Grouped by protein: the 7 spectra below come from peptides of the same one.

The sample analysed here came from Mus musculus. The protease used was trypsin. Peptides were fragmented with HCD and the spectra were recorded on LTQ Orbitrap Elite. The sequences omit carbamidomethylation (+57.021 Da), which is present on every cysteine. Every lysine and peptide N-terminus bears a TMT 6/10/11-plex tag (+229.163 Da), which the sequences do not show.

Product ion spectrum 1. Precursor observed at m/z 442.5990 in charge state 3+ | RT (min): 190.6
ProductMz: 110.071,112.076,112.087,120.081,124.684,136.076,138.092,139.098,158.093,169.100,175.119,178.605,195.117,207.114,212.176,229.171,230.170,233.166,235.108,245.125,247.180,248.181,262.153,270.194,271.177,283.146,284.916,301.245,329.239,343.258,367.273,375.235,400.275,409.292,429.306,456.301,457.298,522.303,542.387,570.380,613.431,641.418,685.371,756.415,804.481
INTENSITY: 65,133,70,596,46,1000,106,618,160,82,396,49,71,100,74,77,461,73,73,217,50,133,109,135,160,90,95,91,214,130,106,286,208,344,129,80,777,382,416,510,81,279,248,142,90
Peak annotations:
- y1, 175.119
- y2, 262.153
- y3, 375.235
- y4, 522.303
- y5, 685.371
- y6, 756.415
- b1, 343.258
- b2, 400.275
- b3, 457.298
- b4, 570.380
- b5, 641.418
- b6, 804.481
- y1-NH3, 158.093
- y2-NH3, 245.125
- a3, 429.306
- a4, 542.387
- internal AY-CO, 207.114
- internal AY, 235.108
- immonium R-NH3, 112.087
- immonium F, 120.081
- immonium Y, 136.076
- whole tag, 230.170
Interpretation: LGGIAYFLSR (99%)

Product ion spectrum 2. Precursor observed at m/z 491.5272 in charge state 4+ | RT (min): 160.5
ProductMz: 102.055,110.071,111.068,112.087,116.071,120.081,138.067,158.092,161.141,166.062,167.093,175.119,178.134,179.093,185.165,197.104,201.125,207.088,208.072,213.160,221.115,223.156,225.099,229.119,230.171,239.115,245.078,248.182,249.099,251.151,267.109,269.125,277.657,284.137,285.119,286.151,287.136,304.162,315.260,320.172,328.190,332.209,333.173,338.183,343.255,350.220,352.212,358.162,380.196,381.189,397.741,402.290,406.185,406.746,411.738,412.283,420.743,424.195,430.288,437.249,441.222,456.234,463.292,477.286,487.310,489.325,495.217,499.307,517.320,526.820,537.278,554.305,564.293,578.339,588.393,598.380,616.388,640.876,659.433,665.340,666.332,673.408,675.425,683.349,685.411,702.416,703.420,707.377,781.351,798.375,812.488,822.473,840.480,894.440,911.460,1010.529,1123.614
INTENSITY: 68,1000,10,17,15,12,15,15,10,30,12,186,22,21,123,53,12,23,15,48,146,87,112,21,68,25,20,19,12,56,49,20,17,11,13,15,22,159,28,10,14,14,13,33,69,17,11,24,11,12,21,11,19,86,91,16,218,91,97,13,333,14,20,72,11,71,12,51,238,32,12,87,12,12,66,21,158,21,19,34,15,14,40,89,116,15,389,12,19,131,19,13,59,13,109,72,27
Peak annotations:
- y1, 175.119
- y2, 304.162
- y3, 441.222
- y3²⁺, 221.115
- y4, 554.305
- y4²⁺, 277.657
- y5, 683.349
- y6, 798.375
- y7, 911.460
- y7²⁺, 456.234
- y8, 1010.529
- y9, 1123.614
- b1, 343.255
- b2, 430.288
- b3, 517.320
- b4, 616.388
- b5, 703.420
- b6, 840.480
- b6²⁺, 420.743
- b7²⁺, 477.286
- b8²⁺, 526.820
- b10²⁺, 640.876
- y1-NH3, 158.092
- y2-H2O, 286.151
- y2-NH3, 287.136
- y3-NH3, 424.195
- y4-NH3, 537.278
- y5-H2O, 665.340
- y5-H2O²⁺, 333.173
- y6-NH3, 781.351
- y7-NH3, 894.440
- b3-H2O, 499.307
- b4-H2O, 598.380
- b5-H2O, 685.411
- b6-H2O, 822.473
- b6-H2O²⁺, 411.738
- a1, 315.260
- a2, 402.290
- a3, 489.325
- a4, 588.393
- a5, 675.425
- a6, 812.488
- internal IV-CO, 185.165
- internal SH-CO, 197.104
- internal LD-CO, 201.125
- internal SH-H2O, 207.088
- internal IV, 213.160
- internal HI-CO, 223.156
- internal SH, 225.099
- internal LD, 229.119
- internal HE-CO, 239.115
- internal DE, 245.078
- internal HE-H2O, 249.099
- internal HI, 251.151
- internal HE, 267.109
- internal SHI-H2O, 320.172
- internal VLD, 328.190
- internal SHI, 338.183
- internal HIV, 350.220
- internal LDE, 358.162
- internal EIH, 380.196
- internal VSHI, 437.249
- internal DEIH, 495.217
- immonium E, 102.055
- immonium H, 110.071
- immonium R-NH3, 112.087
- whole tag, 230.171
Interpretation: LSSVSHIVLDEIHER (99%)

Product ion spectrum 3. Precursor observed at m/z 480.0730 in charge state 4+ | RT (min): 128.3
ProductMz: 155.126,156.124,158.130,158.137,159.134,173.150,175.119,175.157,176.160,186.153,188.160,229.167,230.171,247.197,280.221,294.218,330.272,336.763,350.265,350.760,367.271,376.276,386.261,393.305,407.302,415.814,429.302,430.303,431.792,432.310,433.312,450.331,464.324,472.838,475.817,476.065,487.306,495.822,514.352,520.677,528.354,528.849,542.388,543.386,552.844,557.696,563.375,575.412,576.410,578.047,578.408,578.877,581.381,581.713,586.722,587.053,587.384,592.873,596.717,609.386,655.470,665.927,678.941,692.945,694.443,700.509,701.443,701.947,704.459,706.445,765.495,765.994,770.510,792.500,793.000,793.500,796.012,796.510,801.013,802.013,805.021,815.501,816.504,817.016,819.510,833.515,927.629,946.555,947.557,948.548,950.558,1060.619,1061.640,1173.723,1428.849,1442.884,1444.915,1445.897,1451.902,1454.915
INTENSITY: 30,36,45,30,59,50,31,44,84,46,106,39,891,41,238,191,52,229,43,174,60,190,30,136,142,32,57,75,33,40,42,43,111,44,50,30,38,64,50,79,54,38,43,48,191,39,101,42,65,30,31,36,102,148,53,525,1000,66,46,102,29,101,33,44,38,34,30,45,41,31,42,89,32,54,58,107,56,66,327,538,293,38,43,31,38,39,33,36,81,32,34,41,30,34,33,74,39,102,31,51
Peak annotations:
- y1, 376.276
- y2²⁺, 367.271
- y3²⁺, 431.792
- y4²⁺, 495.822
- y5²⁺, 552.844
- y6²⁺, 609.386
- y7²⁺, 665.927
- b1²⁺, 294.218
- b2, 700.509
- b2²⁺, 350.760
- b3²⁺, 407.302
- b4²⁺, 464.324
- b5²⁺, 528.354
- b6²⁺, 592.873
- y4-NH3²⁺, 487.306
- precursor-NH3⁴⁺, 475.817
- whole tag, 230.171
- precursor-NH3⁴⁺+i, 476.065
Interpretation: KLLNQEKK (99%)

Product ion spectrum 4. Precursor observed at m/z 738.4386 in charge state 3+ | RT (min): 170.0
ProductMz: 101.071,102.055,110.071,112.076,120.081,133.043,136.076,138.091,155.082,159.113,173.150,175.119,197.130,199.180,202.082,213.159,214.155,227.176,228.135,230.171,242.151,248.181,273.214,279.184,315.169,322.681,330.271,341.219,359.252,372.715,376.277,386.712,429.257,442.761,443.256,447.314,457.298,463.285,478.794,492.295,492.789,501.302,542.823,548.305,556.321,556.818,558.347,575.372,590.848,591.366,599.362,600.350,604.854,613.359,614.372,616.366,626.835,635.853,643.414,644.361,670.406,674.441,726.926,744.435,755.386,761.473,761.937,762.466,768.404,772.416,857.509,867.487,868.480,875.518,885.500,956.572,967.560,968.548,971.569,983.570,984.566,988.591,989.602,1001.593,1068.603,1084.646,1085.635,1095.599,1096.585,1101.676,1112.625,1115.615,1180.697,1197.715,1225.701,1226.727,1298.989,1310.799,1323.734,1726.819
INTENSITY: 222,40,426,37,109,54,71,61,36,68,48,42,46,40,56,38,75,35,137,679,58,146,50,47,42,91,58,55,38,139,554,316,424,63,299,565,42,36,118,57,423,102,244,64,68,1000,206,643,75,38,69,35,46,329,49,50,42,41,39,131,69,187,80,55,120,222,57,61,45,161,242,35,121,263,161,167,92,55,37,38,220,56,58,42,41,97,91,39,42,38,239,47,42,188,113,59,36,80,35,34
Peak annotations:
- y1, 376.277
- y2, 447.314
- y3, 575.372
- y4, 674.441
- y5, 761.473
- y6, 875.518
- y7, 988.591
- y8, 1101.676
- b3, 644.361
- b3²⁺, 322.681
- b4, 772.416
- b4²⁺, 386.712
- b5, 885.500
- b5²⁺, 443.256
- b6, 984.566
- b6²⁺, 492.789
- b7, 1112.625
- b7²⁺, 556.818
- b8, 1225.701
- b8²⁺, 613.359
- b10²⁺, 726.926
- y1-NH3, 359.252
- y3-NH3, 558.347
- y6-H2O, 857.509
- y6-H2O²⁺, 429.257
- y7-NH3, 971.569
- y8-NH3, 1084.646
- y10-H2O, 1310.799
- b4-NH3, 755.386
- b5-H2O, 867.487
- b5-NH3, 868.480
- b7-NH3, 1095.599
- b7-NH3²⁺, 548.305
- a3, 616.366
- a6, 956.572
- a8, 1197.715
- internal LL-CO, 199.180
- internal NS, 202.082
- internal IV, 213.159
- internal QI-CO, 214.155
- internal LL, 227.176
- internal VQ, 228.135
- internal QI, 242.151
- internal LNS, 315.169
- internal QIV, 341.219
- immonium Q, 101.071
- immonium E, 102.055
- whole tag, 230.171
- y7+i, 989.602
Interpretation: REEQIVQLLNSVQAK (99%)

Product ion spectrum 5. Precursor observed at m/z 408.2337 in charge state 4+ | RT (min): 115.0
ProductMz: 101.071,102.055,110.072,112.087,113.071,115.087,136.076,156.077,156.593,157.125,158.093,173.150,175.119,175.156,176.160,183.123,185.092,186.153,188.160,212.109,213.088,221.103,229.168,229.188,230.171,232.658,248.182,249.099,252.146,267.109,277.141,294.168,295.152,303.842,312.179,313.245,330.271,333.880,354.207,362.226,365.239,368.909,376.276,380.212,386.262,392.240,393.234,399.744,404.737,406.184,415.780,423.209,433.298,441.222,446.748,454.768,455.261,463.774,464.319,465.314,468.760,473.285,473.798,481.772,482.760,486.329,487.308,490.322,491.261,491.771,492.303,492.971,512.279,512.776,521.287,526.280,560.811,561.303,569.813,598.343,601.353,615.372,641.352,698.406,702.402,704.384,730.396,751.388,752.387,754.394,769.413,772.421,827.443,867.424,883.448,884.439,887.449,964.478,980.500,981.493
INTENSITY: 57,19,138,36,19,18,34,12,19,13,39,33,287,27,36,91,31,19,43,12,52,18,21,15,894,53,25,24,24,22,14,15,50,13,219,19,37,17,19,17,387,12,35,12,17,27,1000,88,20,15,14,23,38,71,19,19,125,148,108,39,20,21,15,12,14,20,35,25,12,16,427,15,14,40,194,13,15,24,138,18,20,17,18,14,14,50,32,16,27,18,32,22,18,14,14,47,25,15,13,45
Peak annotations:
- y1, 175.119
- y2, 312.179
- y2²⁺, 156.593
- y3, 441.222
- y4²⁺, 399.744
- y5²⁺, 463.774
- y6²⁺, 521.287
- y7²⁺, 569.813
- y7³⁺, 380.212
- b1, 393.234
- b2, 492.303
- b4, 704.384
- y1-NH3, 158.093
- y2-H2O, 294.168
- y2-NH3, 295.152
- y3-H2O, 423.209
- y3-H2O²⁺, 212.109
- y5-H2O²⁺, 454.768
- y5-NH3²⁺, 455.261
- y6-H2O²⁺, 512.279
- y6-NH3²⁺, 512.776
- y7-H2O²⁺, 560.811
- y7-NH3²⁺, 561.303
- a1, 365.239
- internal PD-CO, 185.092
- internal PD, 213.088
- internal EH-H2O, 249.099
- internal EH, 267.109
- internal KE, 487.308
- internal DQK, 601.353
- internal QKE, 615.372
- internal PDQK, 698.406
- internal DQKE, 730.396
- internal PDQKE, 827.443
- immonium Q, 101.071
- immonium E, 102.055
- immonium H, 110.072
- immonium R-NH3, 112.087
- immonium Y, 136.076
- whole tag, 230.171
Interpretation: YVPDQKEHR (99%)

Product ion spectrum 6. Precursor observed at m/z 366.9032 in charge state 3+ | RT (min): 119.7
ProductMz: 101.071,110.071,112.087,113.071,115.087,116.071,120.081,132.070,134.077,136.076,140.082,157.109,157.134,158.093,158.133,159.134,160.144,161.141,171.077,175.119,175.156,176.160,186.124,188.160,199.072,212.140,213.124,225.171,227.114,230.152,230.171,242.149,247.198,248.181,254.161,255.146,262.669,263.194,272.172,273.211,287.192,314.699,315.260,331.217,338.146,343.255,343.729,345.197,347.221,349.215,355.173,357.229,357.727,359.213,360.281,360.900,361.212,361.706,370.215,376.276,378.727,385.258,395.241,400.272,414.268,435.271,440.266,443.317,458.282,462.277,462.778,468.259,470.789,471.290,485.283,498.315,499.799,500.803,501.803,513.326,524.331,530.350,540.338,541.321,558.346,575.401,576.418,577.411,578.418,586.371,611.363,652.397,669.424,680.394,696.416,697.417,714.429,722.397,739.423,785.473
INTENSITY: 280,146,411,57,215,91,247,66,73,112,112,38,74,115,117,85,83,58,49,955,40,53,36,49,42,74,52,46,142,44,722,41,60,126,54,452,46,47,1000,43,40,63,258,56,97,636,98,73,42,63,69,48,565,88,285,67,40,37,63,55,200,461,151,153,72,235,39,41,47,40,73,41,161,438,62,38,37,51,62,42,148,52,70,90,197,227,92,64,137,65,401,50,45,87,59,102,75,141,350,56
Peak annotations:
- y1, 175.119
- y2, 272.172
- y3, 385.258
- y5²⁺, 314.699
- y6²⁺, 378.727
- b1, 343.255
- b3, 558.346
- b4²⁺, 357.727
- b5²⁺, 414.268
- y1-H2O, 157.109
- y1-NH3, 158.093
- y2-H2O, 254.161
- y2-NH3, 255.146
- y4-NH3, 524.331
- y4-NH3²⁺, 262.669
- y5-NH3, 611.363
- y6-NH3, 739.423
- y6-NH3²⁺, 370.215
- b3-H2O, 540.338
- b3-NH3, 541.321
- b4-NH3, 697.417
- b4-NH3²⁺, 349.215
- a1, 315.260
- a2, 443.317
- a3, 530.350
- precursor-H2O³⁺, 360.900
- internal QSRL, 485.283
- immonium Q, 101.071
- immonium R-NH3, 112.087
- whole tag, 230.171
Interpretation: LQSRLPR (99%)

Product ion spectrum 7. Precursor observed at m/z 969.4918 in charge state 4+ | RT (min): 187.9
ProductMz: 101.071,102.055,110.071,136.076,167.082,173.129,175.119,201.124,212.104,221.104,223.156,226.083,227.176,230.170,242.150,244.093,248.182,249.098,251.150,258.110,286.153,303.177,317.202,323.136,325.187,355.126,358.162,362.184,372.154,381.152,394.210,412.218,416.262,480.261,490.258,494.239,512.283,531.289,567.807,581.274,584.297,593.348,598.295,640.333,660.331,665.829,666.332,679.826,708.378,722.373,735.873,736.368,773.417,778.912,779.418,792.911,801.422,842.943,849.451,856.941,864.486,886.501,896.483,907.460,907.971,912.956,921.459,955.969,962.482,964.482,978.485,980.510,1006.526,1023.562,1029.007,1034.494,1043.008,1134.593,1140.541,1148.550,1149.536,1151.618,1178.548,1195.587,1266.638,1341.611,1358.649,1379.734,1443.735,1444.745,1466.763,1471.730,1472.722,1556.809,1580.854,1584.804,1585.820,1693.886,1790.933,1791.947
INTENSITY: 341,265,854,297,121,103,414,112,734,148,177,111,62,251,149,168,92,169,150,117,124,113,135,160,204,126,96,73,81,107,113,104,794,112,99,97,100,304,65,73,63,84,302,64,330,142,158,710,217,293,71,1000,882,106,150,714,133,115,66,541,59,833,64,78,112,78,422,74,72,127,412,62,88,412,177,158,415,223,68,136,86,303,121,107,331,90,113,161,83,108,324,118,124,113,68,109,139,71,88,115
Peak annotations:
- y1, 175.119
- y2, 303.177
- y3, 416.262
- y4, 531.289
- y5, 660.331
- y6, 773.417
- y7, 886.501
- y8, 1023.562
- y8²⁺, 512.283
- y9, 1151.618
- y10, 1266.638
- y11, 1379.734
- y12, 1466.763
- y14, 1693.886
- y15, 1790.933
- b1, 317.202
- b2, 480.261
- b3, 593.348
- b4, 708.378
- b5, 864.486
- b6²⁺, 490.258
- b8, 1195.587
- b8²⁺, 598.295
- b9, 1358.649
- b9²⁺, 679.826
- b10, 1471.730
- b10²⁺, 736.368
- b11, 1584.804
- b11²⁺, 792.911
- b12²⁺, 856.941
- b13²⁺, 921.459
- b14²⁺, 978.485
- b15²⁺, 1043.008
- b17²⁺, 1148.550
- y2-NH3, 286.153
- y8-NH3, 1006.526
- y9-NH3, 1134.593
- y9-NH3²⁺, 567.807
- b6-NH3, 962.482
- b8-NH3, 1178.548
- b9-NH3, 1341.611
- b13-NH3²⁺, 912.956
- b15-NH3²⁺, 1034.494
- a10, 1443.735
- a11, 1556.809
- internal LS-CO, 173.129
- internal LS, 201.124
- internal PN, 212.104
- internal HL-CO, 223.156
- internal EN-H2O, 226.083
- internal LL, 227.176
- internal LQ, 242.150
- internal EN, 244.093
- internal HL, 251.150
- internal QE, 258.110
- internal PNL, 325.187
- internal LED, 358.162
- internal QEN, 372.154
- internal DQH, 381.152
- internal PNLS, 412.218
- internal LDQH, 494.239
- internal PNLSLD, 640.333
- immonium Q, 101.071
- immonium E, 102.055
- immonium H, 110.071
- immonium Y, 136.076
- whole tag, 230.170
- a10+i, 1444.745
- b10+i, 1472.722
- b11+i, 1585.820
- y15+i, 1791.947
Interpretation: SYIDRDSEYLLQENEPNLSLDQHLLEDLQR (99%)

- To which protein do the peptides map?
  ATP-dependent DNA/RNA helicase DHX36 (Dhx36, Q8VHK9).

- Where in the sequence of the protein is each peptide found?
  REEQIVQLLNSVQAK (84-98), KLLNQEKK (139-146), SYIDRDSEYLLQENEPNLSLDQHLLEDLQR (154-183), LQSRLPR (289-295), LSSVSHIVLDEIHER (318-332), YVPDQKEHR (400-408), LGGIAYFLSR (641-650).

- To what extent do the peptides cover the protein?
  Covered residues: 94/1001 (9%).